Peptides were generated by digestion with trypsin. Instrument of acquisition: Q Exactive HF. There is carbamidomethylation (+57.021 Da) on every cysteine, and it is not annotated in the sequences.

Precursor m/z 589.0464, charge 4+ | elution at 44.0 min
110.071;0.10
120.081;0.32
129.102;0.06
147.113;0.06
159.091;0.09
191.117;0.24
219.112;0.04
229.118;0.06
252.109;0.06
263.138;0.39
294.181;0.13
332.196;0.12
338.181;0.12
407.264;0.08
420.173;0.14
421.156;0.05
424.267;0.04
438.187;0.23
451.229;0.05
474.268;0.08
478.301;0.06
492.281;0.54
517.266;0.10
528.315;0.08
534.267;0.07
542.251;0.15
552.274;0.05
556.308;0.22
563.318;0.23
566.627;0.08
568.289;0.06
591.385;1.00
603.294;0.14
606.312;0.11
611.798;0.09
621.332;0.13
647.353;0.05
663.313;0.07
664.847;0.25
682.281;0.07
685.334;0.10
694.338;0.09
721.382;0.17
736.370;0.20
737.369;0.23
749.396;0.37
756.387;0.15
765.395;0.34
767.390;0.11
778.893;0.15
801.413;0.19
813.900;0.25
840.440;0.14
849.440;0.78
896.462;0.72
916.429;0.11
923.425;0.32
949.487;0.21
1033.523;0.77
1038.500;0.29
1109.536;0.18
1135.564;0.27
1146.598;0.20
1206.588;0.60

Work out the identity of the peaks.
147.113 is y1, 294.181 is y2, 492.281 is y4, 563.318 is y5, 749.396 is y6, 896.462 is y7, 1033.523 is y8, 517.266 is y8++, 1146.598 is y9, 765.395 is y13++, 849.440 is y15++, 566.627 is y15+++, 219.112 is b2, 129.102 is y1-H2O, 474.268 is y4-H2O, 756.387 is y13-H2O++, 840.440 is y15-H2O++, 191.117 is a2, 252.109 is internal-NH, 438.187 is internal-WNH, 451.229 is internal-PAGPQ, 542.251 is internal-HFWA, 552.274 is internal-PAGPQT, 110.071 is Imm-H, 120.081 is Imm-F, 159.091 is Imm-W

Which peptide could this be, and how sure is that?
  AFWNHPAGPQTIHFWAPTFK: confident, 99%